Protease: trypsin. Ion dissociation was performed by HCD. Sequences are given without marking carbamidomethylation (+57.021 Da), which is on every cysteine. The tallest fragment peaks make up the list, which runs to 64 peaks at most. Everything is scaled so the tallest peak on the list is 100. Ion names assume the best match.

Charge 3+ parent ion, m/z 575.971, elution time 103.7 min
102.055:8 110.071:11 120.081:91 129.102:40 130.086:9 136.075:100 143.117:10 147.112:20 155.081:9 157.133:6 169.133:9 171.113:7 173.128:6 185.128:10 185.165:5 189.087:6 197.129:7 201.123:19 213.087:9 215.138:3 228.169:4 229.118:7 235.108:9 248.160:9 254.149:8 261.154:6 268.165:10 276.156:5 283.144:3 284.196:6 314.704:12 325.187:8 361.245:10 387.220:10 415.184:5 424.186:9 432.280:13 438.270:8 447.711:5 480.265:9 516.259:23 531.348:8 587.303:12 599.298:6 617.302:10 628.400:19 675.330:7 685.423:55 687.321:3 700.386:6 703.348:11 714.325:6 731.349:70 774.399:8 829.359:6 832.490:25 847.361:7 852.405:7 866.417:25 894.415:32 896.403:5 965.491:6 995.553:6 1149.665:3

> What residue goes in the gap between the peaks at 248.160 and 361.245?
The residue matching the gap of 113.085 is leucine or isoleucine (L/I), residue mass 113.084.

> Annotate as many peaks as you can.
{"102.055": "E immonium", "120.081": "b2-NH3++", "129.102": "y1-H2O+", "130.086": "y1-NH3+", "136.075": "Y immonium", "143.117": "int. VA-CO", "147.112": "y1+", "155.081": "int. GP", "157.133": "int. AL-CO", "169.133": "int. PV-CO", "171.113": "int. VA", "185.128": "int. AL", "197.129": "int. PV", "215.138": "int. LT", "248.160": "y2+", "254.149": "int. GPV", "268.165": "int. PVA", "284.196": "int. VAL", "314.704": "y6++", "325.187": "int. GPVA", "361.245": "y3+", "387.220": "b3+", "432.280": "y4+", "447.711": "b7++", "516.259": "b4+", "531.348": "y5+", "599.298": "b5-H2O+", "617.302": "b5+", "628.400": "y6+", "685.423": "y7+", "714.325": "b6-NH3+", "731.349": "b6+", "832.490": "y8+", "866.417": "a7+", "894.415": "b7+", "995.553": "y9+"}

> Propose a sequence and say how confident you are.
  RVMETNYFGPVALTK: 99%

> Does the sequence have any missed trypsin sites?
1 (after R1).

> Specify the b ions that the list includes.
b3, b4, b5, b6 and b7.